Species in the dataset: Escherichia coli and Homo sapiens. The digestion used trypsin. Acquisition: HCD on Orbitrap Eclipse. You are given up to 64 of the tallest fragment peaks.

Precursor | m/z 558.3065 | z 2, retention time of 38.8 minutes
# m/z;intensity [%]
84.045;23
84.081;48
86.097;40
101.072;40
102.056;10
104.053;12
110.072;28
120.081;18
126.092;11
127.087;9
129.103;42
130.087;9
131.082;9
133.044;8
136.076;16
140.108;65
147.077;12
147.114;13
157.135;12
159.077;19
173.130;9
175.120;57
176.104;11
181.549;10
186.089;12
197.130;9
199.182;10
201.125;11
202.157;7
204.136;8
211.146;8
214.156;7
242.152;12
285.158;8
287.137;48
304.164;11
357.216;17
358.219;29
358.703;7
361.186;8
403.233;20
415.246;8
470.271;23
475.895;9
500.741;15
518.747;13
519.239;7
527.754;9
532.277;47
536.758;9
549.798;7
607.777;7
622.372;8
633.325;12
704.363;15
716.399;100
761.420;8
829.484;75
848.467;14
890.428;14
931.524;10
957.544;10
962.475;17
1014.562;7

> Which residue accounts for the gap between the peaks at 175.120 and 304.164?
The observed gap, 129.044, agrees with the residue mass of glutamate (E), 129.043.

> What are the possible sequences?
TGQIK[Propionyl]EVER
Chance of being right: 0.90

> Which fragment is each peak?
84.045  immonium E-H2O
86.097  immonium L/I
101.072  immonium Q
102.056  immonium E
131.082  a2
159.077  b2
175.120  y1
186.089  internal GQ
214.156  internal QI-CO
242.152  internal QI
287.137  b3
304.164  y2
358.703  y5++
403.233  y3
415.246  y6++
470.271  y7-H2O++
532.277  y4
549.798  precursor-NH3++
716.399  y5
829.484  y6
957.544  y7
1014.562  y8